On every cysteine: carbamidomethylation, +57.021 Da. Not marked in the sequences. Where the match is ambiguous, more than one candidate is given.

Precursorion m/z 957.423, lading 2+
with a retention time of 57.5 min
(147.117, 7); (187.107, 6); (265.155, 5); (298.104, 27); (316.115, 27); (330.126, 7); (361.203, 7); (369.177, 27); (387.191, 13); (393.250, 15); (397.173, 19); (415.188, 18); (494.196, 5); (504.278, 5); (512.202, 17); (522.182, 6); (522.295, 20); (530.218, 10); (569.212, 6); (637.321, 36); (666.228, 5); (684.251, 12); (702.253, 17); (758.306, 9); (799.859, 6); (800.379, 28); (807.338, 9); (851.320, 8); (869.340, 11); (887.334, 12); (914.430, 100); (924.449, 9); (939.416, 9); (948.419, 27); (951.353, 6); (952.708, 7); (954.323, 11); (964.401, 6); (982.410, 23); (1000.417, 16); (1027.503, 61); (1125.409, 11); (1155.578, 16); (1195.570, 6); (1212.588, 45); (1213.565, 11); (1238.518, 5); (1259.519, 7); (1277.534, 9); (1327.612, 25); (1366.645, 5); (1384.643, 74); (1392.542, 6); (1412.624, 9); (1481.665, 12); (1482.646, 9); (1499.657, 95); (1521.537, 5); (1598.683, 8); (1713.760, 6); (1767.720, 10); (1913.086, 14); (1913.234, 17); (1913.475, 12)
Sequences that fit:
1. EADVDGDGQINYDEFVK, 99%
PTMs: none
Elemental formula: C82H120N20O33
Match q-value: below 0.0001
Measured neutral mass: 1912.831 Da
Order not shown by the fragments: E1-A2, F15-V16
Assignments: 393.250 -> y3 | 522.295 -> y4 | 637.321 -> y5 | 800.379 -> y6 | 914.430 -> y7 | 1027.503 -> y8 | 1155.578 -> y9 | 1212.588 -> y10 | 1327.612 -> y11 | 1384.643 -> y12 | 1499.657 -> y13 | 799.859 -> y14(2+) | 1713.760 -> y15 | 316.115 -> b3 | 415.188 -> b4 | 530.218 -> b5 | 702.253 -> b7 | 887.334 -> b9 | 1000.417 -> b10 | 1277.534 -> b12 | 1392.542 -> b13 | 1767.720 -> b16 | 504.278 -> y4-18 | 1195.570 -> y10-17 | 1366.645 -> y12-18 | 1481.665 -> y13-18 | 1482.646 -> y13-17 | 298.104 -> b3-18 | 397.173 -> b4-18 | 512.202 -> b5-18 | 569.212 -> b6-18 | 684.251 -> b7-18 | 869.340 -> b9-18 | 982.410 -> b10-18 | 1259.519 -> b12-18 | 948.419 -> p-18(2+) | 522.182 -> internal NYDE

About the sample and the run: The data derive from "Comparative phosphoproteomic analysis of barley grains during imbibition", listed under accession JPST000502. Sample details: organism: Hordeum vulgare; strain: Golden Promise; material: embryo; extract: phosphopeptide enrichment (HAMMOC, titania). Peptides were produced with trypsin as the protease. Analysis was carried out on TripleTOF 5600.